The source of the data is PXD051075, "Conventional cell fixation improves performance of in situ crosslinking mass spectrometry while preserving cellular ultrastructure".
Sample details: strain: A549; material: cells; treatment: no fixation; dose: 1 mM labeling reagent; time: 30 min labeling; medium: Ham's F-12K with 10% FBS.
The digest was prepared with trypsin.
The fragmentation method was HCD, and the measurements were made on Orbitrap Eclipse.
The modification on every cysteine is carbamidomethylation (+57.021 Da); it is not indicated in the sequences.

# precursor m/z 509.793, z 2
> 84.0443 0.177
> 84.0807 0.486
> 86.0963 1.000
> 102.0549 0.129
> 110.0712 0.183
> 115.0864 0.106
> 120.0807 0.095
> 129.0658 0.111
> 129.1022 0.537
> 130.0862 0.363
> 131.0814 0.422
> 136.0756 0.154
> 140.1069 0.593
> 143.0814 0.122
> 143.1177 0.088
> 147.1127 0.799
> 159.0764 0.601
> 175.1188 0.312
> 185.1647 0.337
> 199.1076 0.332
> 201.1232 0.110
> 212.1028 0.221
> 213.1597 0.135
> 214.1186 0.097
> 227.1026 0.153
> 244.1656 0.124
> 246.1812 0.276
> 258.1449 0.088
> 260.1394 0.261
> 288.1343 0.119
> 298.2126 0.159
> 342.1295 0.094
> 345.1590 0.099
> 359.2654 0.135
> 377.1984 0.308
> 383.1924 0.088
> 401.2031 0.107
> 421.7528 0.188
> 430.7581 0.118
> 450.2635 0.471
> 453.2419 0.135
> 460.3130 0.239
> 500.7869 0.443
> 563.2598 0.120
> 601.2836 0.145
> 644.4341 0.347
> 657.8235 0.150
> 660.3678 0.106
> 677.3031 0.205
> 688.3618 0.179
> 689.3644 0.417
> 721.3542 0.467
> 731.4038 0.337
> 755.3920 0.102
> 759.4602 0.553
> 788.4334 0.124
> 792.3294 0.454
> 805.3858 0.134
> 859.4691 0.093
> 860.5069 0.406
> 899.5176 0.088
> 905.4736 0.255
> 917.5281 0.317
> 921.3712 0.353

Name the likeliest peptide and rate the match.
TGTDK[Propionyl]TLVK (confidence 0.90)

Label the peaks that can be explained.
[(147.11, "y1"), (246.18, "y2"), (359.27, "y3"), (460.31, "y4"), (644.43, "y5"), (759.46, "y6"), (860.51, "y7"), (430.76, "y7++"), (917.53, "y8"), (159.08, "b2"), (129.10, "y1-H2O"), (130.09, "y1-NH3"), (421.75, "y7-H2O++"), (899.52, "y8-H2O"), (450.26, "y8-H2O++"), (755.39, "b7-H2O"), (131.08, "a2"), (500.79, "prec-H2O++"), (185.16, "int(LV-CO)"), (213.16, "int(LV)"), (383.19, "int(TDK[Propionyl]-H2O)"), (401.20, "int(TDK[Propionyl])"), (84.08, "Imm-K-NH3"), (86.10, "Imm-L/I")]

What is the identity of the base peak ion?
That peak, m/z 86.0963, is Imm-L/I: the immonium ion of leucine or isoleucine.

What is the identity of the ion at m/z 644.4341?
The identity of the m/z 644.4341 peak is y5: the last 5 residues (KTLVK), charge 1+.

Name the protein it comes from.
Coactosin-like protein (COTL1, Q14019, Homo sapiens), residues 94 to 102.